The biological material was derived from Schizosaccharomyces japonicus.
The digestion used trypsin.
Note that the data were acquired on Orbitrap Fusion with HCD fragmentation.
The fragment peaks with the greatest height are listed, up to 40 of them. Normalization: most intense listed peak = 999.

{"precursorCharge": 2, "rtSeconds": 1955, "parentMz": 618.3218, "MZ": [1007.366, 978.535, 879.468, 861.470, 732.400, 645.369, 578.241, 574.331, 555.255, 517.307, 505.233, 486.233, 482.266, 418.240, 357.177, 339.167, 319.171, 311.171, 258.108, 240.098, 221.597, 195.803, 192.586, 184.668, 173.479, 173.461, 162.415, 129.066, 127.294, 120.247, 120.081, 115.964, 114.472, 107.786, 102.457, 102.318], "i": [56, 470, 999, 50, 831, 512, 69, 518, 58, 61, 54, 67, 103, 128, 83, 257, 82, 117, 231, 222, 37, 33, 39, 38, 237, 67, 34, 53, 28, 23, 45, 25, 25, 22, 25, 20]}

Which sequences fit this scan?
EQVFSAGVVSGR
Assignment confidence: very high, 99%

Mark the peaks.
120.081 = imm F; 129.066 = internal-AG; 240.098 = b2-H2O; 258.108 = b2; 319.171 = y3; 339.167 = b3-H2O; 357.177 = b3; 418.240 = y4; 486.233 = b4-H2O; 517.307 = y5; 574.331 = y6; 645.369 = y7; 732.400 = y8; 879.468 = y9; 978.535 = y10

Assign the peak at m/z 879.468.
m/z 879.468 is due to y9, that is, the last 9 residues (FSAGVVSGR), charge 1+.

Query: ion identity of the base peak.
What appears at m/z 879.468 is y9, namely the last 9 residues (FSAGVVSGR), charge 1+.

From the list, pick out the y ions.
y3, y4, y5, y6, y7, y8, y9 and y10.